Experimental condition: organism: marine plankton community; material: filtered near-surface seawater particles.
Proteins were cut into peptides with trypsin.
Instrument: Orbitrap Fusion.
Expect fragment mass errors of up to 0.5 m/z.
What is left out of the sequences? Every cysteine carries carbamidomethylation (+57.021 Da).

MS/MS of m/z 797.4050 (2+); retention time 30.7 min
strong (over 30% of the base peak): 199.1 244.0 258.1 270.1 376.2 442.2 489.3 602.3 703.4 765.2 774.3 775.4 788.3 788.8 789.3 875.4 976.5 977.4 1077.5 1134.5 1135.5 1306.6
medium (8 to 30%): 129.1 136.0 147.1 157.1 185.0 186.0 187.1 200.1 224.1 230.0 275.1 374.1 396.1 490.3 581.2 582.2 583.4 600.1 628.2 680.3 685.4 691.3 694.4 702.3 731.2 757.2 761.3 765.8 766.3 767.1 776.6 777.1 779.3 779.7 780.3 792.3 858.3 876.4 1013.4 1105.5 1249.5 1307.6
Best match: ESAGDGTTTATILTQK (firm, 99%)
PTMs: none; Chemical formula: C65H112N18O28; Monoisotopic mass: 1592.7893 Da; Error: +3.8 ppm; Intensity explained: 56%; Cleavages seen: 13 of 15; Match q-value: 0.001; Order not shown by the fragments: E1-A3
Marked peaks:
m/z 976.5: y9
m/z 376.2: y3
m/z 875.4: y8
m/z 1134.5: y11
m/z 489.3: y4
m/z 774.3: y7
m/z 1306.6: y13
m/z 977.4: y9 isotope
m/z 788.8: prec-H2O^2
m/z 270.1: b3-H2O
m/z 258.1: y2-NH3
m/z 1135.5: y11 isotope
m/z 1077.5: y10
m/z 703.4: y6
m/z 442.2: b5-H2O
m/z 602.3: y5
m/z 199.1: b2-H2O
m/z 129.1: y1-H2O
m/z 876.4: y8 isotope
m/z 1105.5: b12
m/z 1249.5: y12
m/z 1307.6: y13 isotope
m/z 275.1: y2
m/z 490.3: y4 isotope
m/z 792.3: a9
m/z 147.1: y1
m/z 600.1: b7-H2O
m/z 685.4: y6-H2O